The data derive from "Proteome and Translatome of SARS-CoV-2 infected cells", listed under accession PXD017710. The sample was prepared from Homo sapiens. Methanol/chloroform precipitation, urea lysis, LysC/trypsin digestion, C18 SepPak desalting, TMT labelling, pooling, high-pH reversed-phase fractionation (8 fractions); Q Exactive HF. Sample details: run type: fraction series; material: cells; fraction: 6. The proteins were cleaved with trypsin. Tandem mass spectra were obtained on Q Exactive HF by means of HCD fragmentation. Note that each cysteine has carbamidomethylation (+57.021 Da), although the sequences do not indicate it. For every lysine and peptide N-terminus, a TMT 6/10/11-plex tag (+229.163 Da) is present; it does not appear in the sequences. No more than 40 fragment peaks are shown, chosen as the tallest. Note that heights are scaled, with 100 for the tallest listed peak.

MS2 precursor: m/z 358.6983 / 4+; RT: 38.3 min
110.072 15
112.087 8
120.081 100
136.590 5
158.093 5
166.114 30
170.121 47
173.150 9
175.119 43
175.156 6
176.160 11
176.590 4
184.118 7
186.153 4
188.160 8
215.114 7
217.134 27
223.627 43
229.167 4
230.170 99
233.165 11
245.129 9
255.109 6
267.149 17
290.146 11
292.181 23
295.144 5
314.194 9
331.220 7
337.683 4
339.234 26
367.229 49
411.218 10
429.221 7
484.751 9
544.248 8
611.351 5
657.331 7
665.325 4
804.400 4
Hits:
* HPFFLDDRR | 99%
Intensity explained: 79%; Source protein: Acid ceramidase (ASAH1, Q13510); Organism: Homo sapiens
Fragment ions: 175.119 -> y1 +R; 331.220 -> y2 +R; 166.114 -> y2(2+); 223.627 -> y3(2+) +D; 337.683 -> y5(2+) +LD; 411.218 -> y6(2+) +F; 484.751 -> y7(2+) +F; 367.229 -> b1 +H; 184.118 -> b1(2+); 611.351 -> b3 +PF; 158.093 -> y1-NH3; 314.194 -> y2-NH3; 429.221 -> y3-NH3; 215.114 -> y3-NH3(2+); 544.248 -> y4-NH3; 657.331 -> y5-NH3; 804.400 -> y6-NH3; 339.234 -> a1; 217.134 -> internal-PF-CO; 245.129 -> internal-PF; 267.149 -> internal-FF-CO; 295.144 -> internal-FF; 110.072 -> immonium H; 112.087 -> immonium R-NH3; 120.081 -> immonium F; 230.170 -> tag ion